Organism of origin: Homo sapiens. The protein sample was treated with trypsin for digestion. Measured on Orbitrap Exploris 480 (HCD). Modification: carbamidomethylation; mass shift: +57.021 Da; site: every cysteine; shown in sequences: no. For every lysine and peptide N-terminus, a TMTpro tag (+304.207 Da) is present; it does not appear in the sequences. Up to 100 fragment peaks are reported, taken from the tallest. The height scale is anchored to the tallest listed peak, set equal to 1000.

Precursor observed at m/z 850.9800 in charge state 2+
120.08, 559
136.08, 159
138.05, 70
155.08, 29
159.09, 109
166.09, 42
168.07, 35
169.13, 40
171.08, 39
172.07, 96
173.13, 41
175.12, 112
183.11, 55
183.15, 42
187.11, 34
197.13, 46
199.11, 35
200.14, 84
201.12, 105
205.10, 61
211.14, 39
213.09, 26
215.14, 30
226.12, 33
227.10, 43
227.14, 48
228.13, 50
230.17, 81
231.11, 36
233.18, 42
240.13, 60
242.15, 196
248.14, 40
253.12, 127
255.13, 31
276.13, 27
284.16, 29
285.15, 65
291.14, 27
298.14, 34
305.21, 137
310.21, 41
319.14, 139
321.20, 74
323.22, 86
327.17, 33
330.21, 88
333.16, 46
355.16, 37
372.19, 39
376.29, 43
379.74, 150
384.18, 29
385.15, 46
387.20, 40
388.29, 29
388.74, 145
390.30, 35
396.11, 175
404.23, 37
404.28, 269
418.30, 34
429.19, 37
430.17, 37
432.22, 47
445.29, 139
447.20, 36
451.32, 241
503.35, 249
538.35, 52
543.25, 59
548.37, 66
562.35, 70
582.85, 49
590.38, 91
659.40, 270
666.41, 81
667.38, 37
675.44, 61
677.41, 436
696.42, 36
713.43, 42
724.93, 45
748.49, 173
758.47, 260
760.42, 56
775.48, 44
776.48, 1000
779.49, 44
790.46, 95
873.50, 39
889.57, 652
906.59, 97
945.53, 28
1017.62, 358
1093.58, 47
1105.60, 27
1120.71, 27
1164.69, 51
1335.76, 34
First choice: VVSSVLQFGNISF - 99%
Modifications: only the fixed ones
Molecular formula: C73[13C]7H126N16[15N]2O22
Mass error: -0.9 ppm
Share of listed intensity explained: 60%
Backbone bonds with an ion: 11 of 12
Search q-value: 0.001
From protein: Myosin-10 (MYH10, P35580)
Neutral mass: 1699.945 Da
Specificity: one end was not made by the enzyme
Residues the ladder does not order: G9-N10
Fragment ions:
120.08: imm. F
166.09: y1
172.07: int GN
173.13: int IS-CO
183.11: int IS-H2O
187.11: int VS
200.14: int NI-CO
201.12: int IS
205.10: int FG
228.13: int NI
242.15: int LQ
248.14: int QF-CO
253.12: y2
276.13: int QF
285.15: int GNI
305.21: intact tag
319.14: int FGN
333.16: int QFG
372.19: int GNIS
376.29: a1
404.28: b1
432.22: int FGNI
447.20: int QFGN
503.35: b2
590.38: b3
659.40: b4-H2O
677.41: b4
748.49: a5
758.47: b5-H2O
776.48: b5
889.57: b6
1017.62: b7
1164.69: b8
1335.76: b10